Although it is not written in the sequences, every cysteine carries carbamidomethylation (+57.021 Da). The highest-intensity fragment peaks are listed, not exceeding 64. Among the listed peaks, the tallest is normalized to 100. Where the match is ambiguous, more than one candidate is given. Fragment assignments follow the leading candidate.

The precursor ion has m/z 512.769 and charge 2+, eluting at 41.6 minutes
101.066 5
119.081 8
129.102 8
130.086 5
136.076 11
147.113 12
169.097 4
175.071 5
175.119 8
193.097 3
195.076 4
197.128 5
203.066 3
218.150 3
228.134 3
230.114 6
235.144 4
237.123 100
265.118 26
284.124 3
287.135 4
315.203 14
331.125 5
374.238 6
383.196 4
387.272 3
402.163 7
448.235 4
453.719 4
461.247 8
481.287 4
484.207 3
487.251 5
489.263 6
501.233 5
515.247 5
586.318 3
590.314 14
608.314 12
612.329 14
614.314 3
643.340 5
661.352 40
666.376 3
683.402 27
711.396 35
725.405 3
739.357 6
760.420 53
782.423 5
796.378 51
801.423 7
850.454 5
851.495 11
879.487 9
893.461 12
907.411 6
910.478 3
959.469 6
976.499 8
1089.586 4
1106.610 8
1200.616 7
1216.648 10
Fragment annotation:
y1 +K: 147.113
y3 +NI: 374.238
y4 +D: 489.263
y5 +T: 590.314
y6 +A: 661.352
y7 +V: 760.420
b2 +TY: 265.118
y1-H2O: 129.102
y1-NH3: 130.086
y6-H2O: 643.340
a2: 237.123
int(NI): 228.134
int(TDN): 331.125
int(ATDN): 402.163
Y immonium: 136.076
Sequences that fit:
#1 TYVATDNIK - high
Theoretical neutral mass: 1023.5237 Da
Measured neutral mass: 1023.523 Da
Cleavage: one end was not made by the enzyme

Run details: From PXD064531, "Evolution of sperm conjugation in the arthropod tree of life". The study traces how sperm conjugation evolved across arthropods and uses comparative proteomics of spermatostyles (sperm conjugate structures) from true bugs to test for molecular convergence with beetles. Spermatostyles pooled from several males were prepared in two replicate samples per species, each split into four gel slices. Recorded for this sample: organism: Cuerna striata; material: spermatostyles (pooled from several males); extract: SDS-PAGE gel slice, in-gel tryptic digest; fraction: gel slice 3. The peptides result from digestion with trypsin. The mass spectrometer was Orbitrap Fusion Lumos.